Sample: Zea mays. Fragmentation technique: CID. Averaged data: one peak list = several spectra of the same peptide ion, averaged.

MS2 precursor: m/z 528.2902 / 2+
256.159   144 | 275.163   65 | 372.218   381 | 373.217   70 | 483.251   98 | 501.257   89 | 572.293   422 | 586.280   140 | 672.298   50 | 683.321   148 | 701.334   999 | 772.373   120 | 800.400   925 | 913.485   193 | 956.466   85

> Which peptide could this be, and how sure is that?
AAIVEAEPAGK, almost certain, 99%

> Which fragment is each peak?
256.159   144 b3 | 275.163   65 y3 | 372.218   381 y4 | 373.217   70 y4 isotope | 483.251   98 y5-H2O | 501.257   89 y5 | 572.293   422 y6 | 586.280   140 n/a | 672.298   50 n/a | 683.321   148 y7-H2O | 701.334   999 y7 | 772.373   120 n/a | 800.400   925 y8 | 913.485   193 y9 | 956.466   85 n/a

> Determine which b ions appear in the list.
b3.